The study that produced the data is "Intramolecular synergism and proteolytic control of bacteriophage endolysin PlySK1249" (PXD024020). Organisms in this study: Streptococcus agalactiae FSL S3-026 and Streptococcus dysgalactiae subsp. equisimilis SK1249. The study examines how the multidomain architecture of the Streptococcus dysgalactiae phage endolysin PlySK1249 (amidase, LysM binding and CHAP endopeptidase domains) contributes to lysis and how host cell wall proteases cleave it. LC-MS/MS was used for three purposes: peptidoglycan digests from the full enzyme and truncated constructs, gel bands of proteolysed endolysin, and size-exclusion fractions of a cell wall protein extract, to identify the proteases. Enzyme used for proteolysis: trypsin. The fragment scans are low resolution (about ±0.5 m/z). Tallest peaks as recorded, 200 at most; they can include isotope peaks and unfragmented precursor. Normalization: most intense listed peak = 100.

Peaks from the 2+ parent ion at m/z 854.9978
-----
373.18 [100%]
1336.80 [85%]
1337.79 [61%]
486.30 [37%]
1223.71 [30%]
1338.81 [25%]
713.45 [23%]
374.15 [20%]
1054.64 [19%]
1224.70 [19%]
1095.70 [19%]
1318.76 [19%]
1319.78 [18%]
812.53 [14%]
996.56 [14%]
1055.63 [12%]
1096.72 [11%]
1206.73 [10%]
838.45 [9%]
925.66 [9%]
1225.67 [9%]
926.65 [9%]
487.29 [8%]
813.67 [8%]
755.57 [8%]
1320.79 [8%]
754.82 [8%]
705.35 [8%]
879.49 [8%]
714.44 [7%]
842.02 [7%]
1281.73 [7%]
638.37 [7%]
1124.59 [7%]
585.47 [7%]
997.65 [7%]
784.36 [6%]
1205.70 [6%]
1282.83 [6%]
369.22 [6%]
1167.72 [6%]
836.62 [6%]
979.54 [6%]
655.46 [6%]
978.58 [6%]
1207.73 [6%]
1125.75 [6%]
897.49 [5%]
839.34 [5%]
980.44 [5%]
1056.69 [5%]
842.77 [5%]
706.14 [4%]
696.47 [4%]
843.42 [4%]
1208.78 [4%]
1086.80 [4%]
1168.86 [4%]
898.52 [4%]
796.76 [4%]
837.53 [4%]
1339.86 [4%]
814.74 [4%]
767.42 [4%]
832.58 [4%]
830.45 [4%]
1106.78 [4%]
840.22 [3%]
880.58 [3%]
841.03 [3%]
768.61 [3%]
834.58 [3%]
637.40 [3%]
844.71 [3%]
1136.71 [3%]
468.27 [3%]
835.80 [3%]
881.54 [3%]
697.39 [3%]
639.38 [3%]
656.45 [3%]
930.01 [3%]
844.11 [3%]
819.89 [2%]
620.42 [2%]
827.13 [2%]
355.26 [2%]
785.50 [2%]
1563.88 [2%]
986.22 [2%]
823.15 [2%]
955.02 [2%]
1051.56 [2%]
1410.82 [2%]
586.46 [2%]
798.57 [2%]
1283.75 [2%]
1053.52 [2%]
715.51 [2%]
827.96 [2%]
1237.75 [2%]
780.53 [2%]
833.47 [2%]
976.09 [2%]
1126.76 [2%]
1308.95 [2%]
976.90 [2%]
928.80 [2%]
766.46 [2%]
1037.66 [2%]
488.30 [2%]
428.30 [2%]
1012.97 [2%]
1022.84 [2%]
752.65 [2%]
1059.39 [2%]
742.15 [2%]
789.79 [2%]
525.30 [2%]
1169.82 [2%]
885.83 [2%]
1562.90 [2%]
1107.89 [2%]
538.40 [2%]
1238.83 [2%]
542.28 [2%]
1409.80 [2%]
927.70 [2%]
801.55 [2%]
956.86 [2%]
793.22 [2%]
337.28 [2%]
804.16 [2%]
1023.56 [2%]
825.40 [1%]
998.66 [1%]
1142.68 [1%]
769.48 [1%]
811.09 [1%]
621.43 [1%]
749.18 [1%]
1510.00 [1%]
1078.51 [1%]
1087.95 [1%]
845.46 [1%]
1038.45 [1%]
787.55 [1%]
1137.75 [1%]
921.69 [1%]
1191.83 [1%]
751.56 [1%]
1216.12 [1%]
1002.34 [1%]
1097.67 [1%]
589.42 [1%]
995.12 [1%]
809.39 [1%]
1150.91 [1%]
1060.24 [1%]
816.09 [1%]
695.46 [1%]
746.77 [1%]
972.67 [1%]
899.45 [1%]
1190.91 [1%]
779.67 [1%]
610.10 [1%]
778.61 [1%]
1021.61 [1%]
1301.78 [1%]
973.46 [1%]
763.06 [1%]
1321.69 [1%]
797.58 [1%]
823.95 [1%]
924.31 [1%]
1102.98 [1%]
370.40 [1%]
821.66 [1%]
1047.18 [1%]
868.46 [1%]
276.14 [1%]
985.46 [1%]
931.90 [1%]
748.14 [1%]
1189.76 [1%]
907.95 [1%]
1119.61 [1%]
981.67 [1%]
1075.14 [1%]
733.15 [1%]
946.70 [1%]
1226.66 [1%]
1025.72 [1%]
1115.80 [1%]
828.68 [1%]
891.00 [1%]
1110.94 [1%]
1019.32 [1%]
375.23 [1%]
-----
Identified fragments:
373.18  y3
486.30  y4
585.47  y5
713.45  y6
812.53  y7
925.66  y8
1054.64  y9
1167.72  y10
1281.73  y11
754.82  y13++
655.46  b6
784.36  b7
897.49  b8
996.56  b9
1124.59  b10
1223.71  b11
1336.80  b12
355.26  y3-H2O
468.27  y4-H2O
637.40  b6-H2O
638.37  b6-NH3
767.42  b7-NH3
879.49  b8-H2O
978.58  b9-H2O
979.54  b9-NH3
1205.70  b11-H2O
1206.73  b11-NH3
1318.76  b12-H2O
374.15  y3 isotope
487.29  y4 isotope
586.46  y5 isotope
639.38  b6-NH3 isotope
656.45  b6 isotope
714.44  y6 isotope
785.50  b7 isotope
813.67  y7 isotope
980.44  b9-NH3 isotope
997.65  b9 isotope
1055.63  y9 isotope
1125.75  b10 isotope
1168.86  y10 isotope
1207.73  b11-NH3 isotope
1224.70  b11 isotope
1282.83  y11 isotope
1337.79  b12 isotope
Top hit: VTVQNLEIVQVIPEK
How sure: 99%
PTMs: none | Molecular formula: C77H133N19O24 | Explained intensity: 61% | Cleavages seen: 10 of 14 | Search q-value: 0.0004 | Observed mass: 1707.981 Da